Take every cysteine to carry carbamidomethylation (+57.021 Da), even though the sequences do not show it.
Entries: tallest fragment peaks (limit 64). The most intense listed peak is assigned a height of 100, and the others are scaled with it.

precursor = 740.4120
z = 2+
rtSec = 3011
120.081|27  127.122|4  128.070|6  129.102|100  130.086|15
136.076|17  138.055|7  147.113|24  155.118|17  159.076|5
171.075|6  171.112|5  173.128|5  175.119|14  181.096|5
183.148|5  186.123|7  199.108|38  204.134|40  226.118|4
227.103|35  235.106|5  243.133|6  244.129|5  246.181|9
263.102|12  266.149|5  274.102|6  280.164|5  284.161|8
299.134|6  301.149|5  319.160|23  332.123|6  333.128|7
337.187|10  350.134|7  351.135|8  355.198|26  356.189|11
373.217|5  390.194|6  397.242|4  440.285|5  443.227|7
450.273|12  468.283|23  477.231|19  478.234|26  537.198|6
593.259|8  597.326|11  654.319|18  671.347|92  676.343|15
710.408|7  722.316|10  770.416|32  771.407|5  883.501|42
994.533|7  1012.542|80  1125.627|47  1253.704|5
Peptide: (+26)-AEKIELVPNSPTR [0.85]
Monoisotopic mass: 1478.8093 Da; Error: +0.1 ppm; Bond coverage: 8 of 12; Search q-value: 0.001; Taxon: Treponema denticola; Precursor neutral mass: 1478.809 Da
Identified fragments: 671.347 y6, 1012.542 y9, 1125.627 y10, 883.501 y8, 199.108 a2, 227.103 b2, 770.416 y7, 355.198 b3, 468.283 b4, 654.319 y6-NH3, 175.119 y1, 450.273 b4-H2O, 356.189 y3-NH3, 597.326 b5, 337.187 b3-H2O, 443.227 y4-NH3, 710.408 b6, 994.533 y9-H2O, 243.133 int IE, 299.134 int PNS, 440.285 a4, 373.217 y3

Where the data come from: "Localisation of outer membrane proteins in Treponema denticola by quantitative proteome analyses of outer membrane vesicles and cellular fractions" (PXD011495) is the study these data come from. Source organism: Treponema denticola ATCC 35405. Digestion was done with trypsin. Instrument of acquisition: Q Exactive.